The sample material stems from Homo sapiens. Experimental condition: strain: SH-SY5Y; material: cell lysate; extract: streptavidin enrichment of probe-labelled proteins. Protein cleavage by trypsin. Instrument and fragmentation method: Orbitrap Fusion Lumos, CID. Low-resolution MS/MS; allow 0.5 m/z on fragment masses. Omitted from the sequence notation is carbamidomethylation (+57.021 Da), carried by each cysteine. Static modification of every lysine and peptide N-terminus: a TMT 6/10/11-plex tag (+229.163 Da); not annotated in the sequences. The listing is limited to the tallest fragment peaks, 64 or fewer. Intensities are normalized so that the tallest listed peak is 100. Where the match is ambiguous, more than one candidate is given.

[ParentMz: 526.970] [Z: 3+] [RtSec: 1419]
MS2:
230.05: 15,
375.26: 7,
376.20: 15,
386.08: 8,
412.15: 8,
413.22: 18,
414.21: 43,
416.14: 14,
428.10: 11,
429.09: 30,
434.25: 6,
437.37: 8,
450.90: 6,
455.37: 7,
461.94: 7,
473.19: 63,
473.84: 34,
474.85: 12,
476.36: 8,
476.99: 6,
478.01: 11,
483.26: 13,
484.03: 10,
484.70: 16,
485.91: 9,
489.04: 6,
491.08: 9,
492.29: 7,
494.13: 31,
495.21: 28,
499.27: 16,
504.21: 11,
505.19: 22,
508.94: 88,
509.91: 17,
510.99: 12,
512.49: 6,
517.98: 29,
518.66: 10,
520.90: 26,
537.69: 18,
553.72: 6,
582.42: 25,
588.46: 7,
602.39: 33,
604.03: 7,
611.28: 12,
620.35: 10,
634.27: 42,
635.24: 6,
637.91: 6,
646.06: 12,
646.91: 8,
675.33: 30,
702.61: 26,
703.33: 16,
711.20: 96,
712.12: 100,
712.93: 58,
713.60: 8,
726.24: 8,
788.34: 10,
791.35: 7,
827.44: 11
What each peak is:
376.20,y1+
505.19,y2+
634.27,y3+
375.26,y4++
553.72,y5++
582.42,y6++
416.14,b2+
537.69,b6++
602.39,b7++
637.91,y7-H2O++
473.19,b3+ or b5++
635.24,y3+ isotope
Top candidate: GEGKDEEK - confident, 99%
Mods: only the fixed ones
Elemental formula: C59[13C]12H118N13[15N]3O23
Protein match: KH domain-containing, RNA-binding, signal transduction-associated protein 3 (KHDRBS3, O75525)
Protein positions: 37-44
Precursor neutral mass: 1577.888 Da